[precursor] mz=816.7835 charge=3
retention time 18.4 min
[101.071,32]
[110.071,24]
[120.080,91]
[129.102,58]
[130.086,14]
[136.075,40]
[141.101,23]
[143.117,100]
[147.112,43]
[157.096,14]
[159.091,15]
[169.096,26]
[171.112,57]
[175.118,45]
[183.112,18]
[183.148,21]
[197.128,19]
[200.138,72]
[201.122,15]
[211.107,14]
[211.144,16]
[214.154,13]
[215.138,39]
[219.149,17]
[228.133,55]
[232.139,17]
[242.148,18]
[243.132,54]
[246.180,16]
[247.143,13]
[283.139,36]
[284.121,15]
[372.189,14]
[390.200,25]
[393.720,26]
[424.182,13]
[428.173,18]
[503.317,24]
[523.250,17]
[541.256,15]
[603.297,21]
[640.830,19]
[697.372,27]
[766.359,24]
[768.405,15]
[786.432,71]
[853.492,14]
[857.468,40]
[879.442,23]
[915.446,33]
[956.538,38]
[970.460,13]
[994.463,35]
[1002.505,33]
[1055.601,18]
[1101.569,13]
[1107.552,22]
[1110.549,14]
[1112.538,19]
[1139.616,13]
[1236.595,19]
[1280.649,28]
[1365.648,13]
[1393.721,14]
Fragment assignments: 147.11 = y1, 246.18 = y2, 503.32 = y5, 786.43 = y8, 393.72 = y8 2+, 857.47 = y9, 956.54 = y10, 1055.60 = y11, 1139.62 = y23 2+, 171.11 = b2, 228.13 = b3, 853.49 = b9, 1280.65 = b13, 640.83 = b13 2+, 697.37 = b14 2+, 129.10 = y1-H2O, 130.09 = y1-NH3, 215.14 = y4-NH3 2+, 143.12 = a2, 200.14 = a3, 141.10 = int AP-CO, 157.10 = int VG, 169.10 = int AP, 183.11 = int TV-H2O, 201.12 = int TV, 242.15 = int GLA, 284.12 = int PAD, 428.17 = int PTDN, 541.26 = int PTDNI
Top candidate: AVGDGLAIRPTDNIVVAPADGTVVK - 90%
Elemental formula: C107H182N30O35
Share of listed intensity explained: 52%
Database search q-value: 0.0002
Precursor neutral mass: 2447.329 Da
Residues whose order the peaks leave open: A1-V2, D4-R9, P10-N13, P18-D20, G21-V23

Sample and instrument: Cleavage enzyme: trypsin. MS/MS on Q Exactive HF, fragmentation by HCD.